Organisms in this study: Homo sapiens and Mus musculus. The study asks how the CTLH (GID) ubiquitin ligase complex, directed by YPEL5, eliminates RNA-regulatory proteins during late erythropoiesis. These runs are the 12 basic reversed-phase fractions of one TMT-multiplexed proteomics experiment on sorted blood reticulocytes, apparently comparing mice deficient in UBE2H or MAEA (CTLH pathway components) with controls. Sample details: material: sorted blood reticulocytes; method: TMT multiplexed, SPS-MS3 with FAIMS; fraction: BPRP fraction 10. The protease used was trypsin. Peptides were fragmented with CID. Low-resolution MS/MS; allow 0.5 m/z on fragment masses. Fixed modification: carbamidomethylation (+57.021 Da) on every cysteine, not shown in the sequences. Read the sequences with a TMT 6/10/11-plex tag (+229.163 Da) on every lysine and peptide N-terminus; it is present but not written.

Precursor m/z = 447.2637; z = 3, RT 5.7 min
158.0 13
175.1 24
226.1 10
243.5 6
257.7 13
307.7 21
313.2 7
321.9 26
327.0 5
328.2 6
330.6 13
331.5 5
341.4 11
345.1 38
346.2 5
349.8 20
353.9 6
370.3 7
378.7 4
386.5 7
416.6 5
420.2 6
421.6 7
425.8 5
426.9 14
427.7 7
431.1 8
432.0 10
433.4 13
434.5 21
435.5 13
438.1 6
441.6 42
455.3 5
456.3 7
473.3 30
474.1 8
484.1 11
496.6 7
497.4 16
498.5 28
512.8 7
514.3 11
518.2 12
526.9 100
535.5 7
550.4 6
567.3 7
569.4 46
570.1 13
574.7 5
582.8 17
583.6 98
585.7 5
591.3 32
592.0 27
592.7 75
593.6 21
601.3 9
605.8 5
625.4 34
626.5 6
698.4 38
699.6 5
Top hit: RQQPQQGLR [0.99]
Explained intensity: 50%
Cleavages seen: 7 of 8
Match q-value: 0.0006
Protein's organism: Mus musculus
Measured neutral mass: 1338.769 Da
Order not fixed by the main ion series: R1-Q2
Fragment annotation: 158.0 y1-NH3 | 175.1 y1 | 257.7 b2^2 | 321.9 b3^2 | 345.1 y3 | 349.8 y6^2 | 370.3 b4^2 | 434.5 b5^2 | 441.6 precursor-H2O^3 | 473.3 y4 | 474.1 y4 iso1 | 497.4 b2-NH3 | 498.5 b6^2 | 514.3 b2 | 526.9 b7^2 | 583.6 b8^2 | 601.3 y5 | 698.4 y6 | 699.6 y6 iso1